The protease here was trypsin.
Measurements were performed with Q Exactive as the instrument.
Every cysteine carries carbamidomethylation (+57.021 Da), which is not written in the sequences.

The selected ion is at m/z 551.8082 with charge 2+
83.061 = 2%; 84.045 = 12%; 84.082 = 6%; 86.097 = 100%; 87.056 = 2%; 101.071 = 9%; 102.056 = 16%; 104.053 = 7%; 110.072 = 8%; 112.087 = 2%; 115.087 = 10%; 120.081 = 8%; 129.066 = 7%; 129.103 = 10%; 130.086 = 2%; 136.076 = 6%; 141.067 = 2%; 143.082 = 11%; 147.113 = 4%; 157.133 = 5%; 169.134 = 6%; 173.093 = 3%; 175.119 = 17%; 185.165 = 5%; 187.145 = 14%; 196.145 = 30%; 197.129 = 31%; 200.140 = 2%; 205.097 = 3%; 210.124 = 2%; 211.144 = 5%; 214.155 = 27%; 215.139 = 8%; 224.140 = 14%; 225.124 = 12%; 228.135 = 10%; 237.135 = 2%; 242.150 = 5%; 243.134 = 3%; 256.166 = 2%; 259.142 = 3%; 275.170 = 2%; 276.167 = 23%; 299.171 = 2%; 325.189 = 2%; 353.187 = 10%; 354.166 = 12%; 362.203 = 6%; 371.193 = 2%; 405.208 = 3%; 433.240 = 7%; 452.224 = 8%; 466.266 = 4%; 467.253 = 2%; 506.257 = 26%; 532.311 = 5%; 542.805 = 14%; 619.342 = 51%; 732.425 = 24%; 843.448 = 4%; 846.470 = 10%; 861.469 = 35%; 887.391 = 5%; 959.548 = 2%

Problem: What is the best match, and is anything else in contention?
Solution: {"QIEILTETR": "confident, 99%"}

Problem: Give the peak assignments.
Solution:
86.097,immonium L/I
619.342,y5
861.469,y7
197.129,int(LT-H2O)
214.155,a2
506.257,y4
732.425,y6
276.167,y2
175.119,y1
102.056,immonium E
187.145,int(LT-CO)
542.805,prec-H2O²⁺
224.140,b2-H2O
225.124,b2-NH3
354.166,b3-NH3
84.045,immonium E-H2O
101.071,a1
215.139,int(LT)
242.150,b2
466.266,b4-H2O
405.208,y3
243.134,int(IE)
259.142,y2-NH3
371.193,b3
467.253,b4-NH3
112.087,immonium R-NH3
Likely co-fragmented peptide: AALNLSVAGASK, 2+, precursor 551.32. Ions: b2 143.082, y1 147.113, b3 256.166, y4 362.203, y5 433.240, y6 532.311, y9 846.470, y10 959.548